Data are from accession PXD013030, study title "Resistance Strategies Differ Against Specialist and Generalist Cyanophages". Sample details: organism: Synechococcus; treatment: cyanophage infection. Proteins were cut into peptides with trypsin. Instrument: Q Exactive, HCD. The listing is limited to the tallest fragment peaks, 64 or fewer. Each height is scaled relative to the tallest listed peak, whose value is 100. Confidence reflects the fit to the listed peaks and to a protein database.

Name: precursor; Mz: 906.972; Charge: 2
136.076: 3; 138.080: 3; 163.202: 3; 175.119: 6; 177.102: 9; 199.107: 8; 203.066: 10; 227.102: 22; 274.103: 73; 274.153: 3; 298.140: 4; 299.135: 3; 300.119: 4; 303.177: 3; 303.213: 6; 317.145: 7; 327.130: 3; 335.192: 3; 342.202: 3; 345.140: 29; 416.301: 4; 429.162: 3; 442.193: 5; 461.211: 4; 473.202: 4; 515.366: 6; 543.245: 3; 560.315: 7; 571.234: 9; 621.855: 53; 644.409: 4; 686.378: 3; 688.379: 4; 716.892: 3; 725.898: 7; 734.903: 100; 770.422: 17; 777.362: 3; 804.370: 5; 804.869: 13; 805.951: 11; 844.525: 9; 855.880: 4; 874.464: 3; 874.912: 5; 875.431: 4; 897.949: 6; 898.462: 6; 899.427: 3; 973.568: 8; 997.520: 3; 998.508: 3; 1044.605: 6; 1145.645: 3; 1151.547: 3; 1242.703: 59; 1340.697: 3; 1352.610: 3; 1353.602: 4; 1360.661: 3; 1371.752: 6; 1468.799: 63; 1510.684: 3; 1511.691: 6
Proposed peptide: SDAAPEPTAESLEVIRK
Reliability: firm
Modified residues: none; Formula: C77H129N21O29; Theoretical neutral mass: 1811.9265 Da; Cleavages seen: 13 of 16; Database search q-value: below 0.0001; Order not shown by the fragments: S1-D2, S11-L12, R16-K17
What each peak is:
303.21 y2
416.30 y3
515.37 y4
644.41 y5
844.53 y7
973.57 y8
1044.61 y9
1145.65 y10
1242.70 y11
621.86 y11++
1371.75 y12
686.38 y12++
1468.80 y13
734.90 y13++
770.42 y14++
203.07 b2
274.10 b3
345.14 b4
442.19 b5
571.23 b6
725.90 y13-H2O++
327.13 b4-H2O
317.15 a4
543.25 a6
898.46 precursor-NH3++
199.11 internal-PT
227.10 internal-PE
298.14 internal-APE
342.20 internal-LEV